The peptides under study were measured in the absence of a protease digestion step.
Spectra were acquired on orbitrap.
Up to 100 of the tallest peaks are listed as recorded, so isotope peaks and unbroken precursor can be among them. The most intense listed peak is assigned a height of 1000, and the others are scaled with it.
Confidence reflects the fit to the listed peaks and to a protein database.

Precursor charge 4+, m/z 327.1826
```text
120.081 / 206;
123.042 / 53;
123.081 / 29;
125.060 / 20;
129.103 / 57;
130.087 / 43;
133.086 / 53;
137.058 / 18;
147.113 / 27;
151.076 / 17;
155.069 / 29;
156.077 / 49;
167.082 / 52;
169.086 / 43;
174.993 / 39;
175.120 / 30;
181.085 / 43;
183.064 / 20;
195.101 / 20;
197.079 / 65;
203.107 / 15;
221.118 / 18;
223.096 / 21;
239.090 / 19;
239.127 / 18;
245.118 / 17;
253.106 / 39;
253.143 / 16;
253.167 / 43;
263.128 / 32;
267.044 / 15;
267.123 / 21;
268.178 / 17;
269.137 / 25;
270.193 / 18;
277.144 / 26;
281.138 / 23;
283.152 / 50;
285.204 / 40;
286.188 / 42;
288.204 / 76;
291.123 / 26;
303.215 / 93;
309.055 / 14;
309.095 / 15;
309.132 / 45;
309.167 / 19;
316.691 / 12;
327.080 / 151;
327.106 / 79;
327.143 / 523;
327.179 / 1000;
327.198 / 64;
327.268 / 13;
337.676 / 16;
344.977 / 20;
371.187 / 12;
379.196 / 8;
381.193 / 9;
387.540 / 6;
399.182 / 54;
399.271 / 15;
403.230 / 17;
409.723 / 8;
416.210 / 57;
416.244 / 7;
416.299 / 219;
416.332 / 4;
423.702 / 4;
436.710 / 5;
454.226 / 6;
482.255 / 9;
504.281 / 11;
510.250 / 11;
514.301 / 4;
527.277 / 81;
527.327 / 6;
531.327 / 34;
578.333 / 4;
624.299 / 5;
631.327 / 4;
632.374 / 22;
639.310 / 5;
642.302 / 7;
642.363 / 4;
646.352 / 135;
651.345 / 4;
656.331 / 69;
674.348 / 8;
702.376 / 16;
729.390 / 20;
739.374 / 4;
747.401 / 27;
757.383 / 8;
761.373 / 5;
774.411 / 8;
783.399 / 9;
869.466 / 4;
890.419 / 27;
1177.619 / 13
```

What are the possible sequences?
[Gln->pyro-Glu]-QMRKFTDIRK
Estimated probability: 99%

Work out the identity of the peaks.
{"147.113": "y1", "303.215": "y2", "416.299": "y3", "531.327": "y4", "632.374": "y5", "316.691": "y5++", "399.182": "b3", "527.277": "b4", "674.348": "b5", "337.676": "b5++", "890.419": "b7", "129.103": "y1-H2O", "130.087": "y1-NH3", "285.204": "y2-H2O", "286.188": "y2-NH3", "399.271": "y3-NH3", "514.301": "y4-NH3", "510.250": "b4-NH3", "656.331": "b5-H2O", "757.383": "b6-H2O", "379.196": "b6-H2O++", "436.710": "b7-H2O++", "371.187": "a3", "646.352": "a5", "416.244": "internal MRK", "120.081": "Imm-F"}

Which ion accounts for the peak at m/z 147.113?
m/z 147.113 is assigned as y1, that is, the last residue (K), charge 1+.

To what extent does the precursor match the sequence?
The error is -0.8 ppm, given a calculated m/z of 327.1829.

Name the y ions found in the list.
y1, y2, y3, y4 and y5.